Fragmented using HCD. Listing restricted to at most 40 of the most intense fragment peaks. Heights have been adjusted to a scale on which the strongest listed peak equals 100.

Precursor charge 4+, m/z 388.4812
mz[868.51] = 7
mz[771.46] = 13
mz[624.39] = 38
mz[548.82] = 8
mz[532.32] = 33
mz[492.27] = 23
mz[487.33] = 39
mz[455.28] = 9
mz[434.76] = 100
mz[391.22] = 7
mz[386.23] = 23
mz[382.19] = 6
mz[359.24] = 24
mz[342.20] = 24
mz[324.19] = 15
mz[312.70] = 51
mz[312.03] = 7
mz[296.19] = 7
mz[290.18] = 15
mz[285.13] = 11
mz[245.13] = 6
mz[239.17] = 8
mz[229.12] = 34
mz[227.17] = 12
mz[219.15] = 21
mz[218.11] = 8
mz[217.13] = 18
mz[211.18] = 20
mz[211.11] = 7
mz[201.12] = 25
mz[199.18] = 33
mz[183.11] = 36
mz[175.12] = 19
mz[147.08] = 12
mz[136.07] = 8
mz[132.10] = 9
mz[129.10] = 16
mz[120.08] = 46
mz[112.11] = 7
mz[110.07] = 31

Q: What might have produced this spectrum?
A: {"EVILIDPFHKAIR": "99%"}

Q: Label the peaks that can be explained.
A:
ion	m/z
y7^2	434.76
y5^2	312.70
imm. F	120.08
y4	487.33
y5	624.39
b2	229.12
int(IL-28)	199.18
imm. H	110.07
a2	201.12
y3	359.24
b3	342.20
y6^2	386.23
y8^2	492.27
y1	175.12
int(PF-28)	217.13
y7^3	290.18
b3-18	324.19
y6	771.46
int(IL)	227.17
int(FH)	285.13
b4	455.28
y9^2	548.82
b2-18	211.11
y7	868.51
int(PFH)	382.19
int(PF)	245.13

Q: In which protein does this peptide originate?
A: Large ribosomal subunit protein eL15 (RPL15, P61313), residues 131 to 143.

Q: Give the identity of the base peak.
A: m/z 434.76 = y7^2; the last 7 residues (PFHKAIR), charge 2+.